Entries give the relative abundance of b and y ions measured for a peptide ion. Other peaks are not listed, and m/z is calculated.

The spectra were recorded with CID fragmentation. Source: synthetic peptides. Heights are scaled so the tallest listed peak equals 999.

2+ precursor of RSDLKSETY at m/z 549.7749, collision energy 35
182.081 / 223 "y1"
244.140 / 17 "b2"
283.129 / 147 "y2"
314.153 / 6 "y5++"
344.193 / 19 "b6++"
359.167 / 268 "b3"
370.695 / 26 "y6++"
408.714 / 129 "b7++"
412.171 / 31 "y3"
428.208 / 139 "y7++"
459.238 / 999 "b8++"
472.251 / 199 "b4"
499.203 / 54 "y4"
600.346 / 360 "b5"
627.298 / 67 "y5"
687.378 / 44 "b6"
740.383 / 151 "y6"
816.421 / 229 "b7"
855.409 / 19 "y7"
917.469 / 161 "b8"
942.441 / 12 "y8"

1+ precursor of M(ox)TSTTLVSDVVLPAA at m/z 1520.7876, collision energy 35
437.170 / 1 "b4"
569.366 / 8 "y6"
651.302 / 7 "b6"
684.393 / 4 "y7"
750.370 / 23 "b7"
771.425 / 14 "y8"
837.402 / 13 "b8"
870.493 / 9 "y9"
952.429 / 47 "b9"
983.577 / 7 "y10"
1051.498 / 149 "b10"
1084.625 / 7 "y11"
1150.566 / 259 "b11"
1185.672 / 7 "y12"
1263.650 / 999 "b12"
1272.705 / 2 "y13"
1360.703 / 42 "b13"
1373.752 / 4 "y14"
1431.740 / 213 "b14"

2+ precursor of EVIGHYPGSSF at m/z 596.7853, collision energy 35
166.086 / 4 "y1"
229.118 / 233 "b2"
253.118 / 647 "y2"
340.150 / 92 "y3"
342.202 / 82 "b3"
350.177 / 7 "b6++"
397.172 / 64 "y4"
399.224 / 16 "b4"
426.188 / 39 "y8++"
427.214 / 11 "b8++"
470.730 / 36 "b9++"
482.730 / 817 "y9++"
494.225 / 999 "y5"
514.246 / 850 "b10++"
532.264 / 38 "y10++"
536.283 / 102 "b5"
657.288 / 154 "y6"
699.346 / 514 "b6"
794.347 / 64 "y7"
796.399 / 49 "b7"
851.368 / 703 "y8"
853.420 / 109 "b8"
940.452 / 412 "b9"
964.452 / 533 "y9"
1027.484 / 212 "b10"
1063.521 / 2 "y10"

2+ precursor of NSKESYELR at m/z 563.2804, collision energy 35
175.119 / 46 "y1"
202.082 / 34 "b2"
230.114 / 2 "b4++"
288.203 / 600 "y2"
330.177 / 63 "b3"
355.161 / 7 "b6++"
417.246 / 81 "y3"
419.682 / 3 "b7++"
459.220 / 182 "b4"
462.743 / 708 "y7++"
476.225 / 4 "b8++"
506.259 / 437 "y8++"
546.252 / 147 "b5"
580.309 / 138 "y4"
667.341 / 634 "y5"
709.315 / 19 "b6"
796.384 / 999 "y6"
838.358 / 203 "b7"
924.479 / 159 "y7"
951.442 / 29 "b8"
1011.511 / 14 "y8"